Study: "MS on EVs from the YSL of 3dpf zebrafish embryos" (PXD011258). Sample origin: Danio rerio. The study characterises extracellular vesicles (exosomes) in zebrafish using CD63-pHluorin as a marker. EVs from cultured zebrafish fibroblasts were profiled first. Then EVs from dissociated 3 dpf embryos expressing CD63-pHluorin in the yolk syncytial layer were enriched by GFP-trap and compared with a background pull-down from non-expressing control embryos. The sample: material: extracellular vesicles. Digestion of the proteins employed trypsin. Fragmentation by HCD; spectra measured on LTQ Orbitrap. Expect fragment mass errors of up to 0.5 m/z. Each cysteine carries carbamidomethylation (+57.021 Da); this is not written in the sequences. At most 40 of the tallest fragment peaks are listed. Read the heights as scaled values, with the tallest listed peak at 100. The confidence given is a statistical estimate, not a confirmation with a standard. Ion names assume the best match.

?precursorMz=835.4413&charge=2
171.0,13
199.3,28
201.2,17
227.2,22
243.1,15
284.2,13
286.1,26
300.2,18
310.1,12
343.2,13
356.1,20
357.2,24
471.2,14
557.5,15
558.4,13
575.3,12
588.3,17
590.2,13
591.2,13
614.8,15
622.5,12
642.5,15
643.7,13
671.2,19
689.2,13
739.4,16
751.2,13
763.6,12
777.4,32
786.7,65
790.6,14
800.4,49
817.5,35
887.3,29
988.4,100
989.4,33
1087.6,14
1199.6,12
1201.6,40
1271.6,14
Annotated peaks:
- y9, 988.4
- y7, 800.4
- y11, 1201.6
- y9 iso1, 989.4
- y8, 887.3
- a2, 199.3
- b2, 227.2
- y5, 588.3
- y10, 1087.6
Putative peptide: LLLENVTSPDAEVNR
Conf.: 99%
PTMs: none | Chemical formula: C71H120N20O26 | Calculated mass: 1668.8683 Da | Matched intensity: 38% | Source protein: N-alpha-acetyltransferase 35, NatC auxiliary subunit (naa35, Q7T322) | Location: 667-681 | Taxon: Danio rerio | Measured neutral mass: 1668.868 Da | Residues whose order the peaks leave open: L3-E4, P9-D10, A11-R15